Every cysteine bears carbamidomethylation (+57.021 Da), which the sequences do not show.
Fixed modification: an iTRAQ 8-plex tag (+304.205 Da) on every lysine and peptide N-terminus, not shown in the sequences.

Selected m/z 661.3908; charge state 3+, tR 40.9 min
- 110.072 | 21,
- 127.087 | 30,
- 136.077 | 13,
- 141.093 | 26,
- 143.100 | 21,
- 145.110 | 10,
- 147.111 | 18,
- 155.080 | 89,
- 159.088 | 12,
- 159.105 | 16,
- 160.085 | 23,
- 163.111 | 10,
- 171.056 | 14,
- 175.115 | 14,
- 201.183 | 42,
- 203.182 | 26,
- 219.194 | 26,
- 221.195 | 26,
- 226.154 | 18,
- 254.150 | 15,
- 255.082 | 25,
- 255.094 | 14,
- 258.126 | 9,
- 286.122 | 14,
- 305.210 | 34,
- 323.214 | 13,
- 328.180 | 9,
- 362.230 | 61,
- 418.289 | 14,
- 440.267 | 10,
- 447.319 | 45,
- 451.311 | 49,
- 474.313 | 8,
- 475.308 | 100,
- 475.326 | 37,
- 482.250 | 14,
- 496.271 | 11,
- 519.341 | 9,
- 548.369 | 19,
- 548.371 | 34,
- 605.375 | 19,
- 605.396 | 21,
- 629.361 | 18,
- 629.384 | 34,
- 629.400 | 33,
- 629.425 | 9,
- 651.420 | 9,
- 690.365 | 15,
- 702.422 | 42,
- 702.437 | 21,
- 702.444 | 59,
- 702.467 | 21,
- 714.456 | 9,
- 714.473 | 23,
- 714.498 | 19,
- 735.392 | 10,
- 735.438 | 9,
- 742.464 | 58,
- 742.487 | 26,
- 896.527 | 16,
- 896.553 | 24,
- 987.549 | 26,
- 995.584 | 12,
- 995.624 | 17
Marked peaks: {"y1 +K": 451.311, "y2 +P": 548.371, "y3 +G": 605.396, "y4 +P": 702.444, "y7 +PGM": 987.549, "b1 +G": 362.230, "b2 +L": 475.326, "b4 +PG": 629.400, "b5 +L": 742.487, "b7 +PG": 896.553, "b8 +V": 995.624, "a2": 447.319, "internal-PGV": 254.150, "internal-PGM": 286.122}
Sequence: GLPGLPGVPGMPGPK
Probability correct: 99%
Chemical formula: C77[13C]14H152N22[15N]2O22S | Calculated monoisotopic mass: 1981.1644 Da | Bonds covered: 10 of 14 | Protein match: Collectin-12 (Colec12, Q8K4Q8) | Location: 563-577 | Organism: Mus musculus | Neutral mass: 1981.151 Da

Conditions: Sample: Mus musculus. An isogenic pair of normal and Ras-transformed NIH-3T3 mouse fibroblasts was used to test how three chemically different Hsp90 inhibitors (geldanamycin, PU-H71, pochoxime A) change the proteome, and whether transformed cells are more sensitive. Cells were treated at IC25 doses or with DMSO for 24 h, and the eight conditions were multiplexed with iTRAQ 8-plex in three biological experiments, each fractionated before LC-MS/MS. Experimental condition: material: cultured fibroblast cells; time: 24 h treatment; medium: DMEM with 10% fetal bovine serum; mixed in run: normal NIH-3T3 and Ras-transformed NIH-3T3 cells treated with vehicle (DMSO), geldanamycin, PU-H71 or pochoxime A. The peptides come from proteins digested with trypsin. Acquisition was done on TripleTOF 5600.